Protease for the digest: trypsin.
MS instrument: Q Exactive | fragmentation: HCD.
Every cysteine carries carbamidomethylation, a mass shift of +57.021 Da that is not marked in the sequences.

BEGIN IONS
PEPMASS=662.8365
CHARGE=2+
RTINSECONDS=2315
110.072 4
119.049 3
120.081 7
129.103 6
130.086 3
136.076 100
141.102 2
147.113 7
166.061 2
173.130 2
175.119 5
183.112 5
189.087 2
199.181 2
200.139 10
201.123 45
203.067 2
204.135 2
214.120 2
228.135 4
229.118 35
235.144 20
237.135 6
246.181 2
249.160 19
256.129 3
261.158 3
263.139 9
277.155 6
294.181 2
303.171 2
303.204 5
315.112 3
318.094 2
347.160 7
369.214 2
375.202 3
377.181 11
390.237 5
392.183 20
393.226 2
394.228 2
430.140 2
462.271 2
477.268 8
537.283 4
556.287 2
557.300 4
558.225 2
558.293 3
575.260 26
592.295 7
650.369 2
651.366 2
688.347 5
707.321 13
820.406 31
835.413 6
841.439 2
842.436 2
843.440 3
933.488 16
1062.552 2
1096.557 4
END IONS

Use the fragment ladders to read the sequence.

The precursor at m/z 662.8365 with charge 2+ has a neutral mass of 1323.658 Da.

y series, read from the C-terminus, beginning at water plus a proton (19.018):
y1 147.113: +128.095 = K
y2 246.181: +99.068 = V
y3 303.204: +57.023 = G
y4 390.237: +87.033 = S
y5 477.268: +87.031 = S
y6 592.295: +115.027 = D
y7 707.321: +115.026 = D
y8 820.406: +113.085 = L/I
y9 933.488: +113.082 = L/I
y10 1096.557: +163.069 = Y
Delta (MH+ - last y): 228.11 = possibly D + L/I, or E + V, or M + P

b series from the N-terminal end, starting value H+ (1.007):
b2 229.118: +228.111 = possibly D + L/I, or E + V, or M + P
b3 392.183: +163.065 = Y

What the steps support is <gap 228.111>YLLDDSSGVK; they leave the rest open. Mass does not tell L from I, so L stands for either.

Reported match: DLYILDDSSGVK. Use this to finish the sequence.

DL accounts for the 228.111 gap (calc. 228.111).
Total: 1323.656 Da calculated, 1323.658 Da from the precursor.

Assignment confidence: 99%
Annotation: 129.103 (y1-H2O), 130.086 (y1-NH3), 136.076 (imm. Y), 147.113 (y1), 201.123 (a2), 203.067 (int. DS), 229.118 (b2), 246.181 (y2), 249.160 (int. LY-CO), 277.155 (int. LY), 303.204 (y3), 318.094 (int. DDS), 390.237 (y4), 392.183 (b3), 477.268 (y5), 592.295 (y6), 707.321 (y7), 820.406 (y8), 933.488 (y9), 1096.557 (y10)
Likely co-fragmented peptide: YVNIFLPGCNK/2 at m/z 662.84, with 261.158 (y2), 263.139 (b2), 377.181 (b3), 575.260 (y5), 688.347 (y6), 835.413 (y7)